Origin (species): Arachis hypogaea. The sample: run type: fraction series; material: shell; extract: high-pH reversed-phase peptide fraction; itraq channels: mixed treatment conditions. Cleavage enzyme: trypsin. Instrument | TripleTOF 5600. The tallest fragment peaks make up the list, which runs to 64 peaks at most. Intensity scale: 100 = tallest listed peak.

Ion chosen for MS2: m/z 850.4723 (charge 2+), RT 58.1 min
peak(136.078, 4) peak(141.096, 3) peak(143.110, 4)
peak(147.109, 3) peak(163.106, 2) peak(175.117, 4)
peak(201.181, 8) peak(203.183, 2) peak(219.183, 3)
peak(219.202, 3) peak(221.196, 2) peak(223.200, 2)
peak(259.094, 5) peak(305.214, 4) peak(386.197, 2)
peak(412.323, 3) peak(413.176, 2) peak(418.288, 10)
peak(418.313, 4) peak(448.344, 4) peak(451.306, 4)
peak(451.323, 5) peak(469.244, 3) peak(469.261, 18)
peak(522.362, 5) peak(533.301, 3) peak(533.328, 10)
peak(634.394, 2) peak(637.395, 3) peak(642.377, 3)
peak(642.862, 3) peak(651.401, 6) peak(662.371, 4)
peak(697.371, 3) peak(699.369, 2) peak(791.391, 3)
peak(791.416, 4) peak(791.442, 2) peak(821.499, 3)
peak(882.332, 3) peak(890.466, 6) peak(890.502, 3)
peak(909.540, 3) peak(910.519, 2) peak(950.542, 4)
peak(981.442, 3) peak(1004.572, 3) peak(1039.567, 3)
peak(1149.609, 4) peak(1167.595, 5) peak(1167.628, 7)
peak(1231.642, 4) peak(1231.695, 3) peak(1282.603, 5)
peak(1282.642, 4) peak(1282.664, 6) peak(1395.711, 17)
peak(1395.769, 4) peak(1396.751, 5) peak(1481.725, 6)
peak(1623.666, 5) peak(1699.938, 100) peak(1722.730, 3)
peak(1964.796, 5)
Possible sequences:
1) (+304.21)-LDEEVILDFFR	99%
PTMs: an iTRAQ 8-plex tag on the N-terminus
Chemical formula: C72[13C]7H122N17[15N]O23
Monoisotopic mass: 1698.9135 Da
Error: +9.7 ppm
Cleavages seen: 7 of 10
Measured neutral mass: 1698.930 Da
Order not fixed by the main ion series: V5-I6, L7-D8
Peak annotations: 1699.938: p, 469.261: y3, 533.328: b2, 1167.595: y9, 662.371: b3, 1282.642: y10, 1149.609: y9-H2O, 175.117: y1, 305.214: intact tag, 791.416: b4, 697.371: y5, 909.540: y7, 1231.695: b8